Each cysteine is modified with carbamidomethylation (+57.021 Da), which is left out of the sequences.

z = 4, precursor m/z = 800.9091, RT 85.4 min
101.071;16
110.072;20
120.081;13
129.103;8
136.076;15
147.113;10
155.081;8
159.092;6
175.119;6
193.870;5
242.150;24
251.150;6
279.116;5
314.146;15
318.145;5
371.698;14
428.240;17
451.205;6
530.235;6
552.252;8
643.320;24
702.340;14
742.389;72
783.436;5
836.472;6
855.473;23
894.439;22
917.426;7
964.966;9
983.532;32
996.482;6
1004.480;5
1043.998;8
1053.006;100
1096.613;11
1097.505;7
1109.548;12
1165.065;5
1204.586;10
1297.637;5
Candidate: HYQTLVIQLPGYPQHQTVTTTEITHHGT
Confidence: very high, 99%
Modifications: none
Calculated mass: 3199.6051 Da
Explained intensity: 83%
Backbone bonds with an ion: 13 of 27
From protein: Desmoplakin (DSP, P15924)
Species: Homo sapiens
Observed mass: 3199.607 Da
Residues the ladder does not order: H1-T4, G11-Y12, P13-Q16, T17-T19, T20-I23, H26-T28
Marked peaks: 314.146: y3+; 451.205: y4+; 552.252: y5+; 996.482: y9+; 1297.637: y12+; 894.439: y16++; 1004.480: y18++; 1053.006: y19++; 702.340: y19+++; 1109.548: y20++; 530.235: b4+; 643.320: b5+; 742.389: b6+; 371.698: b6++; 855.473: b7+; 428.240: b7++; 983.532: b8+; 1096.613: b9+; 1043.998: y19-H2O++; 1165.065: y21-NH3++; 155.081: int. PG; 242.150: int. IQ; 318.145: int. PGY; 101.071: immonium Q; 110.072: immonium H; 136.076: immonium Y

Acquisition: Sample from Homo sapiens. Sample details: material: saliva; clinical group: healthy; fraction: 7. The data were collected using HCD fragmentation.